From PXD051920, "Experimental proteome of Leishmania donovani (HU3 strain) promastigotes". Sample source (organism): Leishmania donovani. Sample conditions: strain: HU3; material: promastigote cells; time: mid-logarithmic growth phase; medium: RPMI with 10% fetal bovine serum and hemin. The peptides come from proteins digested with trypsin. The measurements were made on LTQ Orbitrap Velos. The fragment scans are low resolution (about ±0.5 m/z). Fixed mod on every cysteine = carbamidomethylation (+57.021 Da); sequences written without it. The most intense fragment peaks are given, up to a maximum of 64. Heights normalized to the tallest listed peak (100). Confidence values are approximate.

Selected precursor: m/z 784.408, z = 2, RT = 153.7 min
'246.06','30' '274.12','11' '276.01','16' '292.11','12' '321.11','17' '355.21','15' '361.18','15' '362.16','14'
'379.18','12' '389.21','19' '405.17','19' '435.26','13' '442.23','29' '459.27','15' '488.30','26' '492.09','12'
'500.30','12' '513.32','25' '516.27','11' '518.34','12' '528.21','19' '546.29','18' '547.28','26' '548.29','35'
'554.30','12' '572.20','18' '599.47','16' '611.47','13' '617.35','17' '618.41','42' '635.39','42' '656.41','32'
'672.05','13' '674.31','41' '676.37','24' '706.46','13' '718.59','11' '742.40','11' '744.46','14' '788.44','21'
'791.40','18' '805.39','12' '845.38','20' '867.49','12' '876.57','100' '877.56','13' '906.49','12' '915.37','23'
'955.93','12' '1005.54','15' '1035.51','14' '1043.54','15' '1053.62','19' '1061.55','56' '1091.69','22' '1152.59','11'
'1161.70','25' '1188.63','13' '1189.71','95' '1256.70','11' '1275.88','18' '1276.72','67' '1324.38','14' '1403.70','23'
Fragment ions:
274.12	b2-H2O
292.11	b2
361.18	b3-H2O
379.18	b3
389.21	y3
459.27	b4-NH3
488.30	y4
546.29	b5-NH3
617.35	y5-H2O
618.41	y5-NH3
635.39	y5
674.31	b6-H2O
706.46	y6
788.44	b7-NH3
805.39	b7
845.38	b8-NH3
876.57	y8
877.56	y8 M+1
915.37	b9-H2O
1005.54	y9
1189.71	y11
1276.72	y12
1403.70	b13-H2O
Interpretation: QYSPSQ(+0.98)IGAFVLEK (prob. 95%)
Theoretical neutral mass: 1566.7930 Da
Matched intensity: 48%
Bonds covered: 9 of 13
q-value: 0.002
Precursor neutral mass: 1566.801 Da
Order not shown by the fragments: Q1-Y2, P4-S5, L12-K14